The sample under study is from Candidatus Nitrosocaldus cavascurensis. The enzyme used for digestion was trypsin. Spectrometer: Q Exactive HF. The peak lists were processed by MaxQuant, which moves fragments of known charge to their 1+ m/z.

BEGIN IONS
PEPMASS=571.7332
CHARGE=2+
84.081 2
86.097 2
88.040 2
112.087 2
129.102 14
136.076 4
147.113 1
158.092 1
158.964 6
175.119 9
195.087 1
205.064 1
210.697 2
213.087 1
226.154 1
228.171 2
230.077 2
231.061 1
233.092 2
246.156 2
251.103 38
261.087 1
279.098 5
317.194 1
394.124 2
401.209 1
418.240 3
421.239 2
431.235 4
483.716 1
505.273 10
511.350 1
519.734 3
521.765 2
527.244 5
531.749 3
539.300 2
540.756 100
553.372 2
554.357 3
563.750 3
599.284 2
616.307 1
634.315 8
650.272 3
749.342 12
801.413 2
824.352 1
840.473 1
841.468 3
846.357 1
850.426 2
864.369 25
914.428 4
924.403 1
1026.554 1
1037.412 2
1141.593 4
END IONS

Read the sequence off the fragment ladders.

The precursor ion at m/z 571.7332 carries charge 2+, so its neutral mass is 1141.452 Da.

y ladder from the C-terminus, baseline water + proton = 19.018:
y1 175.119: +156.101 = R
y2 246.156: +71.037 = A
y3 317.194: +71.038 = A
y4 418.240: +101.046 = T
y5 505.273: +87.033 = S
y6 634.315: +129.042 = E
y7 749.342: +115.027 = D
y8 864.369: +115.027 = D
Final y -> MH+: 278.09 = a gap (could be D + Y, or F + M, or M + M(+15.99), in either order)

b-ion ladder, read starting at the N-terminus, from a single proton (1.007):
b2 279.098: +278.091 = a gap (could be D + Y, or F + M, or M + M(+15.99), in either order)
b3 394.124: +115.026 = D

These steps get as far as (278.091 Da)DDESTAAR, leaving the gaps open.

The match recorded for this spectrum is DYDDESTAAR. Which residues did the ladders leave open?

Gap 278.091 -> DY (278.090)
Whole peptide: calculated 1141.452 Da, measured 1141.452.

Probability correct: 0.99
Labelled peaks:
175.119	y1
246.156	y2
317.194	y3
418.240	y4
505.273	y5
634.315	y6
749.342	y7
864.369	y8
279.098	b2
394.124	b3
158.092	y1-NH3
616.307	y6-H2O
846.357	y8-H2O
261.087	b2-H2O
88.040	a1
251.103	a2
112.087	immonium R-NH3
136.076	immonium Y